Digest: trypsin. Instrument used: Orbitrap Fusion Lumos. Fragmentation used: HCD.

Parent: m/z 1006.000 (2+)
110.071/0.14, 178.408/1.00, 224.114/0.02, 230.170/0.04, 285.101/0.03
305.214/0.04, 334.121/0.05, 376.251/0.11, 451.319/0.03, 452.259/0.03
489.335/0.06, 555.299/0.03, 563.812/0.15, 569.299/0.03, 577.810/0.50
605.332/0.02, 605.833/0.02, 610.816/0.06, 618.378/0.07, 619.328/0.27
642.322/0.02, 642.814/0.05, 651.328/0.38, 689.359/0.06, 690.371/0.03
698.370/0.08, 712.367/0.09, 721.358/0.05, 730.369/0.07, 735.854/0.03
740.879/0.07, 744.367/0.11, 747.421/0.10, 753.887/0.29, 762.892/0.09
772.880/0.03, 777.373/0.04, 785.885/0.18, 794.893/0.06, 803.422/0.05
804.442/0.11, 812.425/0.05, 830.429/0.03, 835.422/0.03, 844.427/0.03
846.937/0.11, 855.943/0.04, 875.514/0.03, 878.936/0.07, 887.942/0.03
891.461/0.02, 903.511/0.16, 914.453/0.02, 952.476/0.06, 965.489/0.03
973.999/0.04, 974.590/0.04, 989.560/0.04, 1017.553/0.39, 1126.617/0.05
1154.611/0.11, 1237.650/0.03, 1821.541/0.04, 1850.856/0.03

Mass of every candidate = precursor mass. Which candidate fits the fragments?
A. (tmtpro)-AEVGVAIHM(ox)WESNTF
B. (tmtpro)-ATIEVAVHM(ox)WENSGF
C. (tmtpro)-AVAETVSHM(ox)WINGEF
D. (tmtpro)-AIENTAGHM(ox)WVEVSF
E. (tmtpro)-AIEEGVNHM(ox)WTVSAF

Candidate E, (tmtpro)-AIEEGVNHM(ox)WTVSAF. Looking at matched b and y ions, we get 1 for A, 1 for B, 3 for C, 3 for D and 14 for E.

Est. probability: 0.99
Assignments: imm. H at 110.071 | int HM(ox) at 285.101 | cleaved tag at 305.214 | int M(ox)W at 334.121 | b1 at 376.251 | b2 at 489.335 | b8-NH3^2 at 569.299 | b8^2 at 577.810 | b3 at 618.378 | b9-H2O^2 at 642.322 | b9-NH3^2 at 642.814 | b9^2 at 651.328 | b10-NH3^2 at 735.854 | b10^2 at 744.367 | b4 at 747.421 | b11-H2O^2 at 785.885 | b11^2 at 794.893 | b5 at 804.442 | b12-H2O^2 at 835.422 | b12^2 at 844.427 | a6 at 875.514 | b13-H2O^2 at 878.936 | b13^2 at 887.942 | b6 at 903.511 | b14-H2O^2 at 914.453 | p-CH4SO^2 at 973.999 | a7 at 989.560 | b7 at 1017.553 | a8 at 1126.617 | b8 at 1154.611 | b9-CH4SO at 1237.650